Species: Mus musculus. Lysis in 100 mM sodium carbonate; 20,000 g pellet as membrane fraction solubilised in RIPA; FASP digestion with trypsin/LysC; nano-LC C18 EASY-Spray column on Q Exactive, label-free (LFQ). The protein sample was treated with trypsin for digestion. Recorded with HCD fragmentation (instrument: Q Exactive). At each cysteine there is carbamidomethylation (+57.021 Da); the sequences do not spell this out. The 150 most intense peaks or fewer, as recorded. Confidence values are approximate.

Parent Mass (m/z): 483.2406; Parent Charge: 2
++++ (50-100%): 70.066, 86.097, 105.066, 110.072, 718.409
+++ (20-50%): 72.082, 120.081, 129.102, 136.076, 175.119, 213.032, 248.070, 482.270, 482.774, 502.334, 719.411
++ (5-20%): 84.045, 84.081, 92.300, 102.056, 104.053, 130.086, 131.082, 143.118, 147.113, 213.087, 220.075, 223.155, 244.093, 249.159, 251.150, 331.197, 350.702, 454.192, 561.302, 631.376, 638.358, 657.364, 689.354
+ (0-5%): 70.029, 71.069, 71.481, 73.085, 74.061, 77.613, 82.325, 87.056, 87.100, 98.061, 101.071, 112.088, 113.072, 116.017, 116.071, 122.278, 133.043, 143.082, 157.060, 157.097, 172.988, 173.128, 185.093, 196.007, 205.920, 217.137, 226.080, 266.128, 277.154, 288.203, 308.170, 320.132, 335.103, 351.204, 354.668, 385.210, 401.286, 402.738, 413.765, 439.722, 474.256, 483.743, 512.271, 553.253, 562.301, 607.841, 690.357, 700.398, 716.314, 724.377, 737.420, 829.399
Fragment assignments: {"175.12": "y1 +R", "288.20": "y2 +L", "401.29": "y3 +L", "502.33": "y4 +T", "631.38": "y5 +E", "718.41": "y6 +S", "439.72": "y7++ +C", "248.07": "b2 +SC", "335.10": "b3 +S", "700.40": "y6-H2O", "350.70": "y6-H2O++", "220.08": "a2", "74.06": "immonium T", "84.05": "immonium E-H2O", "86.10": "immonium L/I", "102.06": "immonium E", "112.09": "immonium R-NH3", "133.04": "immonium C(cam)", "87.10": "immonium L/I 13C", "351.20": "y6-H2O++ 13C", "719.41": "y6 13C"}
Top hit: SCSETLLR
Certainty: 0.99
Mods: only the fixed ones | Chemical formula: C38H68N12O15S | Intensity explained: 34% | Protein match: RRP12-like protein (Rrp12, Q6P5B0) | Residues: 326-333 | Protein's organism: Mus musculus | Order taken from the database: none